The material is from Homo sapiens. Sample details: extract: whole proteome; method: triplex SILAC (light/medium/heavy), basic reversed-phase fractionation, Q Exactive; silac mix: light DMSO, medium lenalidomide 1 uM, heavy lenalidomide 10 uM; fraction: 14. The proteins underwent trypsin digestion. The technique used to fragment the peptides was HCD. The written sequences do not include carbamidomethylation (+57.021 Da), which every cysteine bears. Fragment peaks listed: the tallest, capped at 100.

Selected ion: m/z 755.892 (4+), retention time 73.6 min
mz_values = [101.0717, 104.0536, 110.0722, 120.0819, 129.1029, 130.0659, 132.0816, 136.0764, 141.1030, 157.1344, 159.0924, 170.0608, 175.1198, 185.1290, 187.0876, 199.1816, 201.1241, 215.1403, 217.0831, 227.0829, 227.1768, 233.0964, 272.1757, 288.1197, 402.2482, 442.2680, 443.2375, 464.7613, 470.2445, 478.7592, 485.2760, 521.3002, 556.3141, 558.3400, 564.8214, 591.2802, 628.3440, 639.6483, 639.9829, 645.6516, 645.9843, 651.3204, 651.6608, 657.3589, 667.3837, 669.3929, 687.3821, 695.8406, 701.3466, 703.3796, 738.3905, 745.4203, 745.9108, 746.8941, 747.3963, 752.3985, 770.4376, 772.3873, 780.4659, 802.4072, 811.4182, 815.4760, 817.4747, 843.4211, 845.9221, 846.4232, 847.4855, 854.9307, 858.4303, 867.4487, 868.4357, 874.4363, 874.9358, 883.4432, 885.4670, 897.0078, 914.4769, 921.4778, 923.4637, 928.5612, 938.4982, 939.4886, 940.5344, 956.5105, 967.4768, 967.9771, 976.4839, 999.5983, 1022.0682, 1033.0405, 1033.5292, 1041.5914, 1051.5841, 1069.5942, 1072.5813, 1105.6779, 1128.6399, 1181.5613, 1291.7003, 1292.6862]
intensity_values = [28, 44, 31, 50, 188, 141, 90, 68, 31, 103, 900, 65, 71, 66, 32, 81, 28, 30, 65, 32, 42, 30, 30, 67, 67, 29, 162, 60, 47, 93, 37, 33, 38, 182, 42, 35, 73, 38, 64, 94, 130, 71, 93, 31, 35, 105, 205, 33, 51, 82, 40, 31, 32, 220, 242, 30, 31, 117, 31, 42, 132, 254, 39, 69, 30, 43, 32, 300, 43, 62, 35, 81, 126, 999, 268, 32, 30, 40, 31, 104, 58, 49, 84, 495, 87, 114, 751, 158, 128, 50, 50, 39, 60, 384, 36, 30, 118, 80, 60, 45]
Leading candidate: ALKENITDAIWGSESNYEAIKEGVNIR (confidence 0.99)
PTMs: none; Theoretical neutral mass: 3019.5251 Da; Matched intensity: 75%; Cleavages seen: 22 of 26; Protein match: Nuclear pore complex protein Nup133 (NUP133, Q8WUM0); Protein's organism: Homo sapiens; Precursor neutral mass: 3019.539 Da; Order taken from the database: A1-L2, K3-E4, G23-V24, N25-I26
Peak identities: 175.1198 (y1); 402.2482 (y3); 558.3400 (y5); 687.3821 (y6); 815.4760 (y7); 928.5612 (y8); 999.5983 (y9); 1128.6399 (y10); 564.8214 (y10 2+); 1291.7003 (y11); 703.3796 (y12 2+); 746.8941 (y13 2+); 811.4182 (y14 2+); 854.9307 (y15 2+); 883.4432 (y16 2+); 976.4839 (y17 2+); 651.3204 (y17 3+); 185.1290 (b2); 442.2680 (b4); 556.3141 (b5); 669.3929 (b6); 770.4376 (b7); 885.4670 (b8); 443.2375 (b8 2+); 956.5105 (b9); 478.7592 (b9 2+); 1069.5942 (b10); 628.3440 (b11 2+); 738.3905 (y13-NH3 2+); 802.4072 (y14-H2O 2+); 845.9221 (y15-H2O 2+); 846.4232 (y15-NH3 2+); 874.4363 (y16-H2O 2+); 874.9358 (y16-NH3 2+); 967.4768 (y17-H2O 2+); 967.9771 (y17-NH3 2+); 868.4357 (b8-NH3); 938.4982 (b9-H2O); 939.4886 (b9-NH3); 470.2445 (b9-NH3 2+); 1051.5841 (b10-H2O); 157.1344 (a2); 1041.5914 (a10); 215.1403 (int. IT); 217.0831 (int. TD); 288.1197 (int. TDA); 485.2760 (int. LKEN); 136.0764 (Imm-Y); 159.0924 (Imm-W); 651.6608 (y17 3+ M+1); 747.3963 (y13 2+ M+1)